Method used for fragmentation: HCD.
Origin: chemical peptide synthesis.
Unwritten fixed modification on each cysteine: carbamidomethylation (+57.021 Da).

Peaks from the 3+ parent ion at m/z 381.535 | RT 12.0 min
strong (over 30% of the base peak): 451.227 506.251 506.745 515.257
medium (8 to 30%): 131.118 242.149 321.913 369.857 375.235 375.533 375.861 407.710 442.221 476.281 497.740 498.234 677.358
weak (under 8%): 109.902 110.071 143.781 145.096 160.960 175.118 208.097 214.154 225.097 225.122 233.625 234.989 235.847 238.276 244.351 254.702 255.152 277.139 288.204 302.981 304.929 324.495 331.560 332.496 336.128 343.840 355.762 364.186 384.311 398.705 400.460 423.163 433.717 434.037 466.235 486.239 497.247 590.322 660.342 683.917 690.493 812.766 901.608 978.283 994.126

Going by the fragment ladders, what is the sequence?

The precursor's neutral mass is 1141.583 Da, given m/z 381.535 and charge 3+.

y ladder (C-terminus first), start = water + proton (19.018):
y1 175.118: +156.100 = R
y2 288.204: +113.086 = L/I
y3 375.235: +87.031 = S
y4 476.281: +101.046 = T
y5 590.322: +114.041 = N
y6 677.358: +87.036 = S
MH+ - last y ion: 465.23 = an unresolved gap

b series read N-terminus first; origin at a proton (1.007):
b2 242.149: +241.142 = tentatively L/I + Q, order unknown
b4 466.235: +224.086 = tentatively H + S, order unknown

The steps fix [241.142][224.086]SNTSLR, where a mass stands for residues that they leave open. Any L could be I.

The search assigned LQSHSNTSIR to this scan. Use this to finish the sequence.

- LQ: calculated 241.143, observed 241.142
- SH: calculated 224.091, observed 224.086
Calculated mass 1141.584 Da; observed 1141.583 Da.

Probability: 99%
Assigned peaks:
H immonium 110.071
y1 175.118
a2 214.154
internal SH 225.097
b2-NH3 225.122
b4²⁺ 233.625
b2 242.149
b5²⁺ 277.139
y2 288.204
y9³⁺ 343.840
y3 375.235
p-H2O³⁺ 375.533
p-NH3³⁺ 375.861
y7-H2O²⁺ 398.705
y7²⁺ 407.710
y8-H2O²⁺ 442.221
y8²⁺ 451.227
b4 466.235
y4 476.281
y9-H2O²⁺ 506.251
y9-NH3²⁺ 506.745
y9²⁺ 515.257
y5 590.322
y6 677.358